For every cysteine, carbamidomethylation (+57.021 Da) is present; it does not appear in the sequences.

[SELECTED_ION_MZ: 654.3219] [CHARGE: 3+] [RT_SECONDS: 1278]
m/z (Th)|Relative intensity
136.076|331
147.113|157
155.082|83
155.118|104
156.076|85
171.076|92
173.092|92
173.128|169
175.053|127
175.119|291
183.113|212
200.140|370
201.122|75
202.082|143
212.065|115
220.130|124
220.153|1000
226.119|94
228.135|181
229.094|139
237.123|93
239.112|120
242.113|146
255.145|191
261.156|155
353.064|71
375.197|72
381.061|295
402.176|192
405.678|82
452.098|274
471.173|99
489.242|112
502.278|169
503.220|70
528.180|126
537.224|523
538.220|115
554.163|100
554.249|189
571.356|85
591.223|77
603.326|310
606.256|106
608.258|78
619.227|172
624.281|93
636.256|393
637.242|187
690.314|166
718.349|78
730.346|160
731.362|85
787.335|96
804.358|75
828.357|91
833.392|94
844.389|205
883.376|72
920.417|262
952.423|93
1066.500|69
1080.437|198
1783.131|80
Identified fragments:
136.076 → immonium Y
844.389 → b7
402.176 → b3
690.314 → y6
730.346 → b6
147.113 → y1
261.156 → y2
489.242 → y4
787.335 → y7-NH3
237.123 → a2
804.358 → y7
375.197 → y3
503.220 → b4
Proposed peptide: TYHTLNNLSLNSNNNNK (prob. 0.99)
Modifications: none
Intensity explained: 18%
From protein: Exosome complex exonuclease RRP44 (PF3D7_1359300, Q8IDB6)
Species: Plasmodium falciparum

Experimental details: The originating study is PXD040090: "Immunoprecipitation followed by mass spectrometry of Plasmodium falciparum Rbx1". The sample material stems from Plasmodium falciparum 3D7. Sample conditions: genotype: episomal PfRbx1-myc expression; treatment: Myc-Trap immunoprecipitation; extract: anti-Myc immunoprecipitate eluate. Protease for the digest: trypsin. The peptide ions were fragmented by HCD; the mass spectrometer was Q Exactive HF.